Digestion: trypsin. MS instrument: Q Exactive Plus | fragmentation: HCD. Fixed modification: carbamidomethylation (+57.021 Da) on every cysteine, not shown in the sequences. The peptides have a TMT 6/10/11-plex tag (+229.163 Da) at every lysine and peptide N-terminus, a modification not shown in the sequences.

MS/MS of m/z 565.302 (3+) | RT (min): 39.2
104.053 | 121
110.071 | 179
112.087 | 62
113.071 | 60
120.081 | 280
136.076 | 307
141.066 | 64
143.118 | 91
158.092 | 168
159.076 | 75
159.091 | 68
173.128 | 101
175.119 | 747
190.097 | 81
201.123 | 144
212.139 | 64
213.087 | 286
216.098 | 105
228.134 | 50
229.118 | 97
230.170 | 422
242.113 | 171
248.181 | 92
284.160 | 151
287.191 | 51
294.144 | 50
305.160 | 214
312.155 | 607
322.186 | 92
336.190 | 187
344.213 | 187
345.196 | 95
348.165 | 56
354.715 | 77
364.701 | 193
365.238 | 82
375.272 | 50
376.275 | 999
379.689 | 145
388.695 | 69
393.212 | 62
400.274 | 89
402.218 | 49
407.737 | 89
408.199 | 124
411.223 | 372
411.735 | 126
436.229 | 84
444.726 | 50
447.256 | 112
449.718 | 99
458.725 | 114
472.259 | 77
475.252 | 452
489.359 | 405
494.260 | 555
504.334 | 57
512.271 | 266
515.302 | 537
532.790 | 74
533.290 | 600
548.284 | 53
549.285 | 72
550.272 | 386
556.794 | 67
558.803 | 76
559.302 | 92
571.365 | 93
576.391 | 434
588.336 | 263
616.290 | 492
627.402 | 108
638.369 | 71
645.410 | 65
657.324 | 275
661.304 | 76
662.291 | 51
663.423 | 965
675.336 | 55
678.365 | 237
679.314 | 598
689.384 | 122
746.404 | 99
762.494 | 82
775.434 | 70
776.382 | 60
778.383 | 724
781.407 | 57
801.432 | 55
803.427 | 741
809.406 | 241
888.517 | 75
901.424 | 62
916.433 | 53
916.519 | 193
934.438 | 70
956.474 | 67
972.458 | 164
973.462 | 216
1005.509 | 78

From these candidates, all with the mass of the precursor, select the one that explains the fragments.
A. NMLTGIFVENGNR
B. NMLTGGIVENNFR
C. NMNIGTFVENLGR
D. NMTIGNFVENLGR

Pick B, NMLTGGIVENNFR. Matched b and y ions stand at 7 for A, 14 for B, 3 for C and 6 for D.

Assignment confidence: 0.99
Fragment annotation: 104.053 -> imm. M, 112.087 -> imm. R-NH3, 120.081 -> imm. F, 158.092 -> y1-NH3, 175.119 -> y1, 216.098 -> internal-TGG, 228.134 -> internal-GGI, 230.170 -> tag ion, 305.160 -> y2-NH3, 322.186 -> y2, 344.213 -> b1, 436.229 -> y3, 447.256 -> a2, 475.252 -> b2, 550.272 -> y4, 559.302 -> precursor-H2O+++, 588.336 -> b3, 661.304 -> y5-H2O, 662.291 -> y5-NH3, 679.314 -> y5, 689.384 -> b4, 746.404 -> b5, 775.434 -> a6, 778.383 -> y6, 803.427 -> b6, 888.517 -> a7, 916.519 -> b7, 1005.509 -> y9
Probably mixed in: GLDYMFR [z=2] - 400.274 -> b2, 515.302 -> b3, 616.290 -> y4, 678.365 -> b4, 809.406 -> b5, 956.474 -> b6